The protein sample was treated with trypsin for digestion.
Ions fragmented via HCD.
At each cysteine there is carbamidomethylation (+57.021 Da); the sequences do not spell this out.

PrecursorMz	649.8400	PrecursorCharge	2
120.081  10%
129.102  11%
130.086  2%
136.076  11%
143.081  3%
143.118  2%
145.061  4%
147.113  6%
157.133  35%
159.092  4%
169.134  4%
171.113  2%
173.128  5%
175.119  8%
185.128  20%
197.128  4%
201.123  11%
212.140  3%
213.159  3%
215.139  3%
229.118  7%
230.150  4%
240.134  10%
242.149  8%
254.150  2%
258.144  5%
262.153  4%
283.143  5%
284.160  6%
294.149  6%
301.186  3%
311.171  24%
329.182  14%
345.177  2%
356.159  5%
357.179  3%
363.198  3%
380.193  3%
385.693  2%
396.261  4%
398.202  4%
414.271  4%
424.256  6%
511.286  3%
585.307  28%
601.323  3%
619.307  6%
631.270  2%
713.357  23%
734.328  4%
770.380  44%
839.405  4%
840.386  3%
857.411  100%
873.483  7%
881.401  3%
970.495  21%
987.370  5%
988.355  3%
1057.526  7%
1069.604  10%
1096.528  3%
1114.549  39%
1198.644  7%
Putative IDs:
1) AIGSISGPN(-nh3)GVTSR	70%
Observed mass: 1297.665 Da
Explained peaks:
- 143.118: IG-CO internal
- 145.061: GS internal
- 157.133: a2
- 171.113: IG internal
- 173.128: SI-CO internal
- 175.119: y1
- 185.128: b2
- 201.123: SI internal
- 240.134: IGS-H2O internal
- 242.149: b3
- 258.144: IGS internal
- 262.153: y2
- 301.186: a4
- 311.171: b4-H2O
- 329.182: b4
- 345.177: GSIS internal
- 357.179: y7++
- 363.198: y3
- 385.693: y8++
- 424.256: b5-H2O
- 511.286: b6-H2O
- 713.357: y7
- 770.380: y8
- 839.405: y9-H2O
- 840.386: y9-NH3
- 857.411: y9
- 970.495: y10
- 1057.526: y11
- 1096.528: y12-H2O
- 1114.549: y12